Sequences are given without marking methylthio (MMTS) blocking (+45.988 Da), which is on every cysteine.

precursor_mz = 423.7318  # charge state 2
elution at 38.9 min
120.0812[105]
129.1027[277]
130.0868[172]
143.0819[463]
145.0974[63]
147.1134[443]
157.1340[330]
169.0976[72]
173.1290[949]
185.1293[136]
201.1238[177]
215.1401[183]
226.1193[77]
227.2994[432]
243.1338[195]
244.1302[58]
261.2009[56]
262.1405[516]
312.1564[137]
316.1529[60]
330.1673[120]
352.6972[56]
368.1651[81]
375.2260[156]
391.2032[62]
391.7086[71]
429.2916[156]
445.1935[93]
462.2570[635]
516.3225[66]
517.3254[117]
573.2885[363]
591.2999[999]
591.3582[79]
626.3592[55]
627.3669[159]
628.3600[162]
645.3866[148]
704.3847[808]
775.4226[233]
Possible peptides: {"AAIESLDK": 0.99}
Modifications: none | Chemical formula: C36H63N9O14 | Precursor mass error: -0.5 ppm | Observed mass: 845.449 Da | Peptide ends: one end was not made by the enzyme | Stretches of unproven order: none
Explained peaks: 129.1027 is y1-H2O | 130.0868 is y1-NH3 | 143.0819 is b2 | 147.1134 is y1 | 157.1340 is int AI-CO | 173.1290 is int SL-CO | 185.1293 is int AI | 201.1238 is int SL | 215.1401 is int IE-CO | 243.1338 is int IE | 244.1302 is y2-H2O | 262.1405 is y2 | 312.1564 is int IES-H2O | 316.1529 is int SLD | 330.1673 is int IES | 352.6972 is y6^2+ | 375.2260 is y3 | 445.1935 is int ESLD | 462.2570 is y4 | 573.2885 is y5-H2O | 591.2999 is y5 | 704.3847 is y6 | 775.4226 is y7

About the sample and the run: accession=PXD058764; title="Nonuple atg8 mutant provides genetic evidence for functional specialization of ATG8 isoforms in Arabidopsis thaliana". Species of origin: Arabidopsis thaliana. Sample conditions: strain: Col-0; material: seedlings, 7-day-old; extract: streptavidin pull-down of biotinylated proteins, on-bead trypsin digest. Enzyme: trypsin. Spectra were acquired by HCD fragmentation; the instrument was Orbitrap Exploris 480.